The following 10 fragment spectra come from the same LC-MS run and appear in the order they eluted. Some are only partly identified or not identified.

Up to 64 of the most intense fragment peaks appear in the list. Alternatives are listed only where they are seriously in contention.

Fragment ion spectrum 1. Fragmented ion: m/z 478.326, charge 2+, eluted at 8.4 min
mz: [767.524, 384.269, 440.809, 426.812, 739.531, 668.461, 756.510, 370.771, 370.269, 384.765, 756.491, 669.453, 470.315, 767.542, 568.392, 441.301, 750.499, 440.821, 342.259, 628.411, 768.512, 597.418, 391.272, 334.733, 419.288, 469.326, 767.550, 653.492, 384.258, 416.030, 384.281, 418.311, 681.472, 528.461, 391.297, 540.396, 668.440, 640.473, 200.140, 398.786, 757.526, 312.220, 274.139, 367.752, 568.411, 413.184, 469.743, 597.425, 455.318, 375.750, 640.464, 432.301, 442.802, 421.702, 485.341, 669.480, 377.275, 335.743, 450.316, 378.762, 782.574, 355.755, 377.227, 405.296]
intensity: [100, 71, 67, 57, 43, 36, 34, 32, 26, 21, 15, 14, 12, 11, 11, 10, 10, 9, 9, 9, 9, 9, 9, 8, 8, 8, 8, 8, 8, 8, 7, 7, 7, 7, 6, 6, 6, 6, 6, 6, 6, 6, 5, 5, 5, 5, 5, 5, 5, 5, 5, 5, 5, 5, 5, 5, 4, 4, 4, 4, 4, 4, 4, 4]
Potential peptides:
  AKKRIAVIG	very high
Species: Mus musculus
Order taken from the database: R4-I5
Annotated peaks:
200.140,b2
334.733,b6^2
375.750,b7-NH3^2
378.762,y7^2
384.269,b7^2
432.301,b8-NH3^2
440.809,b8^2
442.802,y8^2
469.326,p-H2O^2
597.418,b5
628.411,y6
640.464,a6
668.461,b6
739.531,a7
750.499,b7-NH3
756.510,y7
767.524,b7

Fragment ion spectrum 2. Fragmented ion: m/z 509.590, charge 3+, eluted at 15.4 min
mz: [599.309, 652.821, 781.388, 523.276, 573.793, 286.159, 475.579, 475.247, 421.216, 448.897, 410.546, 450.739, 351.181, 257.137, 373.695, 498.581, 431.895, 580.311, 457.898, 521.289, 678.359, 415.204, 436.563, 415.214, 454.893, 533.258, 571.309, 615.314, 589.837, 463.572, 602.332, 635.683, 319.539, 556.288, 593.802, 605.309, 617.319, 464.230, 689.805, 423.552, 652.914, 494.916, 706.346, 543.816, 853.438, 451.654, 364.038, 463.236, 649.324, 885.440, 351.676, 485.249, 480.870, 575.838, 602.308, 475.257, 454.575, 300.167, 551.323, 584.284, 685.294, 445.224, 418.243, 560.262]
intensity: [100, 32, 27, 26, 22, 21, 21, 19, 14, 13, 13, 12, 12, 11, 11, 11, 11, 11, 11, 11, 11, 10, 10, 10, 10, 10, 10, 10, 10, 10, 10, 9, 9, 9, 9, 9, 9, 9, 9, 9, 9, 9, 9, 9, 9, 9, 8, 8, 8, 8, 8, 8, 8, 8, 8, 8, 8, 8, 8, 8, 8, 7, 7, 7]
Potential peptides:
  GFRTHFGGGKTTGFG	high
Species: Mus musculus
Order taken from the database: G1-T4, G7-K10, T12-G13, F14-G15
Annotated peaks:
300.167,internal-GGGK
373.695,b6^2
445.224,b4-NH3
523.276,b10^2
533.258,y11^2
571.309,a5
573.793,b11^2
599.309,b5
615.314,b12-H2O^2
649.324,y7-H2O
652.821,b13^2
706.346,y8-H2O
781.388,y9

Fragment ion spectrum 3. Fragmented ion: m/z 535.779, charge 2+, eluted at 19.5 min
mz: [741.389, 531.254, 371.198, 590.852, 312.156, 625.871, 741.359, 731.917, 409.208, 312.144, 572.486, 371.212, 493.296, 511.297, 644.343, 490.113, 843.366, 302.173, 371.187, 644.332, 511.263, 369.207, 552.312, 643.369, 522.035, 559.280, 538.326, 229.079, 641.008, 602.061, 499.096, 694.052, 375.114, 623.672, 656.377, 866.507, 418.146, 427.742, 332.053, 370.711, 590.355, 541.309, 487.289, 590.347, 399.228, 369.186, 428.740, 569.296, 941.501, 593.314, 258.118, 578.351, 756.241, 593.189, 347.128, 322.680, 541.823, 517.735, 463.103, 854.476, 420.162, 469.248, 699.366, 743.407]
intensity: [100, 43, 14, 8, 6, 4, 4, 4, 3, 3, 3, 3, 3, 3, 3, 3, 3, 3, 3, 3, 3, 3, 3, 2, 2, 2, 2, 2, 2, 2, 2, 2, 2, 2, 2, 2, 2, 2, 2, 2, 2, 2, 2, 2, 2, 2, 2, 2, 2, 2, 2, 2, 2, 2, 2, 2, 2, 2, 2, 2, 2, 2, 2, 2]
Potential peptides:
  ESIPLPDRGS	very high
Species: Mus musculus
Order taken from the database: P6-S10
Annotated peaks:
302.173,a3
312.156,b3-H2O
369.186,internal-PDR
371.198,y7^2
409.208,b4-H2O
427.742,y8^2
531.254,y5
644.332,y6
741.389,y7
854.476,y8
941.501,y9

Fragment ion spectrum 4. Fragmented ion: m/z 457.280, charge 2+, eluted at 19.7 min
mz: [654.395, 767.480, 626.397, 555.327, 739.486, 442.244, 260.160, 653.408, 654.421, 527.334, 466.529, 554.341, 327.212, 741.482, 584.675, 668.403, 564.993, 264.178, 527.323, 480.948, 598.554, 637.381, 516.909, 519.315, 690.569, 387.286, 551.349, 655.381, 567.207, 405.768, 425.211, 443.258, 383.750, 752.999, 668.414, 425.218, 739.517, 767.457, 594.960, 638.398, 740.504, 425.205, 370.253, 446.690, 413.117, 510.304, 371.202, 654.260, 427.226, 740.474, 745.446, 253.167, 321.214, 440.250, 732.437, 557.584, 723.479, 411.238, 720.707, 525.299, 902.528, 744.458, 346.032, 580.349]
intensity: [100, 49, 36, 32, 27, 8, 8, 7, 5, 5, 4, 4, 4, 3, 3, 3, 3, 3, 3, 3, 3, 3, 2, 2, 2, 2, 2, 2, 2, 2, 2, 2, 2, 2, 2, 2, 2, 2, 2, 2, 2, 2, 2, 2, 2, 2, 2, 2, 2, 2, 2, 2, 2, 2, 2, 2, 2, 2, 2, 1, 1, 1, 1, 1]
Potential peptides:
  AVRDIVLQ	very high
Species: Mus musculus
Order taken from the database: A1-R3
Annotated peaks:
260.160,y2
327.212,b3
371.202,internal-VRD
425.211,b4-NH3
442.244,b4
527.334,a5
555.327,b5
626.397,a6
654.395,b6
739.486,a7
767.480,b7

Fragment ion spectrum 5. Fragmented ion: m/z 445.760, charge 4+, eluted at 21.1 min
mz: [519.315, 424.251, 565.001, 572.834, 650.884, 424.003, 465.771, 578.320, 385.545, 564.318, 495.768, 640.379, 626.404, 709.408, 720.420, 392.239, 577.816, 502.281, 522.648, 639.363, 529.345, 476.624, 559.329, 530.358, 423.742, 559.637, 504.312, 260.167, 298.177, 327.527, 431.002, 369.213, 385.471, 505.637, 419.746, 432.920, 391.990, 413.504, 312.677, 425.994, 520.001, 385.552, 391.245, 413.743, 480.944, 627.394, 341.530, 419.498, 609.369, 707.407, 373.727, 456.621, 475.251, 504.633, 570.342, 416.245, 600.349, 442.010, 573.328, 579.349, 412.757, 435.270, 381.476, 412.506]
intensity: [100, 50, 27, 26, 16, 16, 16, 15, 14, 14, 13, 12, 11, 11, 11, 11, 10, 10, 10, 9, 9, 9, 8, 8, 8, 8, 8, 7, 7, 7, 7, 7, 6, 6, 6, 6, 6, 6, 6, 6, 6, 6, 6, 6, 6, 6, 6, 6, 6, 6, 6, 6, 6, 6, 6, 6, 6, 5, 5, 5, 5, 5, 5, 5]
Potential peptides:
  SHVRGVGTRGFPLRLQ	high
Species: Mus musculus
Order taken from the database: V3-R4, G5-V6, G7-F11, L13-R14, L15-Q16
Annotated peaks:
260.167,y2
385.545,b11^3
424.003,y15^4
495.768,b10-NH3^2
519.315,y14^3
529.345,y4
564.318,y10-NH3^2
565.001,y15^3
572.834,y10^2
577.816,b11^2
609.369,y5-NH3
626.404,y5
650.884,y12^2
720.420,y13-NH3^2

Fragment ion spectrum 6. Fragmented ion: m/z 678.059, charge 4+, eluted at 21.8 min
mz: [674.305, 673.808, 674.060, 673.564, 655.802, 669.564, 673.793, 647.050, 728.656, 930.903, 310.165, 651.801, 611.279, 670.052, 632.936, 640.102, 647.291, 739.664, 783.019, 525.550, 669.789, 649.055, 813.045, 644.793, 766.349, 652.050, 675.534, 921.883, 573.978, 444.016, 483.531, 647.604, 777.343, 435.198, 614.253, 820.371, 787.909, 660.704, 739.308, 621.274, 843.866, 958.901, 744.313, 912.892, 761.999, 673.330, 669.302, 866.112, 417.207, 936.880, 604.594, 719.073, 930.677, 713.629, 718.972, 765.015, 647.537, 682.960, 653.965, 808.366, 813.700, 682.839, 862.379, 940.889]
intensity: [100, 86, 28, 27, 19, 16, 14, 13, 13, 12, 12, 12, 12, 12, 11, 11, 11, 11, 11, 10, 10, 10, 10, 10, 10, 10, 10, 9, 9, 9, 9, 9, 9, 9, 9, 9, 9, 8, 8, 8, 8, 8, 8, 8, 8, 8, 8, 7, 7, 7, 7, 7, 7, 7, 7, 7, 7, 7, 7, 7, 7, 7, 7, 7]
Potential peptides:
  QFHLHWGSSDDHGSEHTVDGVKYA	low
Annotated peaks:
673.564,p-H2O^4
673.808,p-NH3^4
674.060,p-NH3^4 iso1
682.960,y19^3
728.656,y20^3
744.313,b13-NH3^2
766.349,y21^3
921.883,y18-H2O^2
930.903,y18^2

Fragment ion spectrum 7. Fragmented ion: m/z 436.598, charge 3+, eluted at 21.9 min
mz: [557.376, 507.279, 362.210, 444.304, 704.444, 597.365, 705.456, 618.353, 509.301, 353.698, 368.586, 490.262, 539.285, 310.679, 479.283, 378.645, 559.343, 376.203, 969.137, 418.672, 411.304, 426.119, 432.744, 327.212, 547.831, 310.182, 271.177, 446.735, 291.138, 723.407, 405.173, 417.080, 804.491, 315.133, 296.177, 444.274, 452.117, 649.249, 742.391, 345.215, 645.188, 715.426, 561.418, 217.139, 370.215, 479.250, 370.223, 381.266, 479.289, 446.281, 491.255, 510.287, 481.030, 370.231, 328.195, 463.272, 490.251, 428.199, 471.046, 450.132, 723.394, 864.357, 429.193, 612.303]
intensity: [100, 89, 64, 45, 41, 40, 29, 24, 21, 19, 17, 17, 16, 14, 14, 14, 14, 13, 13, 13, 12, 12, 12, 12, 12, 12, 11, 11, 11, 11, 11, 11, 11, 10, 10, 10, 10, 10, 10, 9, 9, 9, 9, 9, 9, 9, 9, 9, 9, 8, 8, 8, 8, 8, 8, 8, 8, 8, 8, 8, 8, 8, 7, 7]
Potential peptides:
  NVRHPFLVGLR	very high
Species: Mus musculus
Order taken from the database: V8-R11
Annotated peaks:
271.177,y2-NH3
327.212,y3-H2O
328.195,y3-NH3
370.223,b3
376.203,b6^2
432.744,b7^2
479.283,a4
490.251,b4-NH3
507.279,b4
547.831,y9^2
557.376,y5
597.365,y10^2
704.444,y6

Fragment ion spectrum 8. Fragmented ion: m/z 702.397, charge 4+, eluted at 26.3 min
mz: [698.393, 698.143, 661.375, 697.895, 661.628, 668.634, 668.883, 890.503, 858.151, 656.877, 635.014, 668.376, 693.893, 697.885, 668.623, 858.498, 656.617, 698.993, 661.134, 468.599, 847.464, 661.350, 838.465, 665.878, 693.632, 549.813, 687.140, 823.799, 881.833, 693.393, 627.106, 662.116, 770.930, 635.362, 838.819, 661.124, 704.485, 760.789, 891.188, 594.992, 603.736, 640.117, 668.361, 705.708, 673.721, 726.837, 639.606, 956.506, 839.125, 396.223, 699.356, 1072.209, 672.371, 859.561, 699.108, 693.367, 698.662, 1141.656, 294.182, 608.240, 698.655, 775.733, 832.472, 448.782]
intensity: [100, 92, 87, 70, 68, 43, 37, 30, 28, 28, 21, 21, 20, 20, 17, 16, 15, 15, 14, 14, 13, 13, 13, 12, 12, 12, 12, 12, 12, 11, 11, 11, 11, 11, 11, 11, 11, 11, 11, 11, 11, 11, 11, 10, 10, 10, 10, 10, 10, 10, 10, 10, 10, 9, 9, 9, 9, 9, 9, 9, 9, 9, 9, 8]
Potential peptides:
  HPGSQRKPPLDAKQIEEARKVFKF	high
Species: Mus musculus
Order taken from the database: G3-L10, D11-K13, I15-E16, A18-F22, K23-F24
Annotated peaks:
294.182,y2
549.813,b10^2
594.992,b16^3
697.885,p-H2O^4
697.895,y11^2
698.143,p-NH3^4
698.393,p-NH3^4 iso1
770.930,b14^2
838.465,b22^3
858.151,y22^3
890.503,y23^3
956.506,b17^2
1141.656,y19-H2O^2

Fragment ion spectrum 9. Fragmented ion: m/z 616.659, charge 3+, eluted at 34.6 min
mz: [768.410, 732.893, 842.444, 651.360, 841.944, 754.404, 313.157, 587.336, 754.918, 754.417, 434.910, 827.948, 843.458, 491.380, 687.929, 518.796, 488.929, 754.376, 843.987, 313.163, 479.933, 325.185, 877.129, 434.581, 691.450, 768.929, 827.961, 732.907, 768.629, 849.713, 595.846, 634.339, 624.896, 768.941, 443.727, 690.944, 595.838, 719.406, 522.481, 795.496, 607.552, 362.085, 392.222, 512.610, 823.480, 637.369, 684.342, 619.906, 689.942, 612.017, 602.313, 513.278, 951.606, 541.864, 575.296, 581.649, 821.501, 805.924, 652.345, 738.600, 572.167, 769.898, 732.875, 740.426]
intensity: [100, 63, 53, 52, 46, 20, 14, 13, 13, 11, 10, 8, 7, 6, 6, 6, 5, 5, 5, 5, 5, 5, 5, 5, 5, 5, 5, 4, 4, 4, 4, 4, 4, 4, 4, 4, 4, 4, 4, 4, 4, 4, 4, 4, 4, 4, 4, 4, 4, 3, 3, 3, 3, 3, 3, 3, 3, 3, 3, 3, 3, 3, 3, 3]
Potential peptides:
  YLRGSGQARALQYAFF	high
Species: Mus musculus
Order taken from the database: Y1-G6, Q7-L11
Annotated peaks:
313.157,y2
587.336,b11^2
634.339,b6
651.360,b12^2
732.893,b13^2
768.410,b14^2
841.944,b15^2
842.444,b15^2 iso1

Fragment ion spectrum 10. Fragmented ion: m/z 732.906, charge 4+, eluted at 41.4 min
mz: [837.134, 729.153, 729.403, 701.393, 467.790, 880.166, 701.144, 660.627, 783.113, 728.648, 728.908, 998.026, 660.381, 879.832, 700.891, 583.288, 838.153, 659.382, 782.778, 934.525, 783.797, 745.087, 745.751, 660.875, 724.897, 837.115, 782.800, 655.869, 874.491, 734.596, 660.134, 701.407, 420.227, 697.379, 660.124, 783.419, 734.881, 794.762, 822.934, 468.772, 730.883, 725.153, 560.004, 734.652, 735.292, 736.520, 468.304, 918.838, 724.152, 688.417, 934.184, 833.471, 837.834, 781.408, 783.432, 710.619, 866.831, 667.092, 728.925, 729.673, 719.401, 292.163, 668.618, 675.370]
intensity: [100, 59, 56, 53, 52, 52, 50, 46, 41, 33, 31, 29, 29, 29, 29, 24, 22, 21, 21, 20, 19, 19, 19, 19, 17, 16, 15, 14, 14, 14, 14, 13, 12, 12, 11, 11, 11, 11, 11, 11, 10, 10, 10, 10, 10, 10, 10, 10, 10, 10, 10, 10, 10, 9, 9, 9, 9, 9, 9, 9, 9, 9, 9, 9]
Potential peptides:
  GAYKYIQELWRKKQSDVMRFLLR	high
Species: Mus musculus
Order taken from the database: G1-A2, Q7-E8, L9-D16, V17-L22
Annotated peaks:
420.227,b4
467.790,y7^2
583.288,b5
659.382,y15^3
660.124,y20^4
660.381,y20^4 iso1
660.627,y20^4 iso2
660.875,y20^4 iso3
700.891,y21^4
701.144,y21^4 iso1
701.393,y21^4 iso2
728.648,p-NH3^4
745.087,y17^3
782.778,y18^3
783.113,y18^3 iso1
837.134,y19^3
879.832,y20^3
880.166,y20^3 iso1
918.838,b22^3
934.184,y21^3
934.525,y21^3 iso1
998.026,b16^2

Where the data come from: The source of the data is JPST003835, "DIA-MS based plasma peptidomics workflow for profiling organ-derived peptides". Sample: Mus musculus. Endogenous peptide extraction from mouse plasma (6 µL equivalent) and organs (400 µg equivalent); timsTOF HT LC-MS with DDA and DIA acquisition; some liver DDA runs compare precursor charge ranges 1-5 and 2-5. Sample conditions: material: liver; extract: endogenous peptide extract. The peptides under study were measured in the absence of a protease digestion step. The peptides were measured on timsTOF HT.